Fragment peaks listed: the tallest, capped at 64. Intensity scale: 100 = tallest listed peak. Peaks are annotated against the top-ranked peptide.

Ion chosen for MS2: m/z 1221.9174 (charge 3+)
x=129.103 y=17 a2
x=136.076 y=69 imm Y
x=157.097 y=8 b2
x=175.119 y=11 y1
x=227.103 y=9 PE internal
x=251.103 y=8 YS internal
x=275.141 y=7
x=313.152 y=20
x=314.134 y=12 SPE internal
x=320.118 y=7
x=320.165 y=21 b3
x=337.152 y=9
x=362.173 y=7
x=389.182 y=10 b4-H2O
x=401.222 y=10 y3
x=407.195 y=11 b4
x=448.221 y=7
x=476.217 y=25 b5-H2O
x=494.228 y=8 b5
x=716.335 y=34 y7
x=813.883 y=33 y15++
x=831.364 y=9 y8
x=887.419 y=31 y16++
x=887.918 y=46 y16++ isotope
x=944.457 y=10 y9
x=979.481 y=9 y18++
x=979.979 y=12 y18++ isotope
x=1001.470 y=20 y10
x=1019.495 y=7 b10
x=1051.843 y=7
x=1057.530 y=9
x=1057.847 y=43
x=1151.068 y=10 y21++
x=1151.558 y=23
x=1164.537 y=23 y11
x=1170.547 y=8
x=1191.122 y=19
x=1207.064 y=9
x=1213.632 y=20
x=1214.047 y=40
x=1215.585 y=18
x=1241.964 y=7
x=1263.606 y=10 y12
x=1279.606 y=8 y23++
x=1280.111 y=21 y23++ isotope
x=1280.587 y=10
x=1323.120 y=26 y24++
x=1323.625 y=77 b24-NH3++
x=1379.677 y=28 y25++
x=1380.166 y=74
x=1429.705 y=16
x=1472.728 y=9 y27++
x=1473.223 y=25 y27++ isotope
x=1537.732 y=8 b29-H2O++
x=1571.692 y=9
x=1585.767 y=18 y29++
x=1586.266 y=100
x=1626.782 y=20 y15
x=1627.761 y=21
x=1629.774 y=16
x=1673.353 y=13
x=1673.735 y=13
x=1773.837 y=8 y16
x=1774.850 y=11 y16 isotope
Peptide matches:
1. GVYSSPESVLSEQSQQAIFPEHVYGLDSGGNPER (0.99)
Modified residues: none
Formula: C159H239N43O57
Error: +4.9 ppm
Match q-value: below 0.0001
Protein match: Peptidase, M16 family (DVU_0941, Q72DI8)
Order not fixed by the main ion series: G1-V2, P6-E7, S8-V9, E12-Q13, S14-Q16, A17-I18, P20-H22, S28-N31, P32-E33

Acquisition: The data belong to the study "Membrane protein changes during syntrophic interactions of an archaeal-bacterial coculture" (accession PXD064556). Organisms in this study: Nitratidesulfovibrio vulgaris str. Hildenborough and Methanococcus maripaludis S2. Experimental condition: material: whole cells; medium: CCMA medium, anaerobic, 37 °C; time: stationary phase. The proteins had been digested by trypsin. Acquisition details: instrument Orbitrap Exploris 480, fragmentation HCD.